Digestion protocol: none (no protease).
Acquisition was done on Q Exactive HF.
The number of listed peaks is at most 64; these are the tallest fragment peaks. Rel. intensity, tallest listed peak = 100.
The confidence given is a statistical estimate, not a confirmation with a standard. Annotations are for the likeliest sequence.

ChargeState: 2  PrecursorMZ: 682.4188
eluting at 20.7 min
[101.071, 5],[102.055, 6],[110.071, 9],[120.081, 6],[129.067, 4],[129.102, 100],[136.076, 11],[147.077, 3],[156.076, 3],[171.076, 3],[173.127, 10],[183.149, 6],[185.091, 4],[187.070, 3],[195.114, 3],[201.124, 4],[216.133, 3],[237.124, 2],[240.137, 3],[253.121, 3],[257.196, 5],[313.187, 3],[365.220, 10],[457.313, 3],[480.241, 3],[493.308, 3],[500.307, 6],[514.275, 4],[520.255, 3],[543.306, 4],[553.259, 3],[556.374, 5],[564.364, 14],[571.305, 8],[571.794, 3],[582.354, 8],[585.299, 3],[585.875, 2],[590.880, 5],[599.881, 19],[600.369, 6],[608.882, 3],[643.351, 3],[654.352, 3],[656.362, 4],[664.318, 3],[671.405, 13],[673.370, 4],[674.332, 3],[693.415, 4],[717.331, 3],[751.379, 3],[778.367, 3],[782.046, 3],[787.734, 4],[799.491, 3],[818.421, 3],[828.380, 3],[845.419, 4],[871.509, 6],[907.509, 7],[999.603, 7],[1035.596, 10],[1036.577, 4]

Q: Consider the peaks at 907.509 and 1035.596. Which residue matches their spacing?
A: Here the gap is 128.087, a match for lysine (K) with its residue mass of 128.095.

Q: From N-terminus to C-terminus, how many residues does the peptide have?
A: It contains 12 residues.

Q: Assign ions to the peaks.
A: 120.081 -> immonium F | 173.127 -> a2 | 201.124 -> b2 | 237.124 -> y2 | 365.220 -> y3 | 457.313 -> b4 | 493.308 -> y4 | 500.307 -> b9++ | 556.374 -> b5 | 564.364 -> b10++ | 582.354 -> y10++ | 590.880 -> b11-H2O++ | 599.881 -> b11++ | 654.352 -> b6-NH3 | 671.405 -> b6 | 693.415 -> y6 | 871.509 -> b8 | 907.509 -> y8 | 999.603 -> b9 | 1035.596 -> y9

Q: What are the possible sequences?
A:
1. SLKKVDSLKKAF (0.99)

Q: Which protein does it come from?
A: Caveolae-associated protein 2 (CAVIN2, O95810), residues 235 to 246.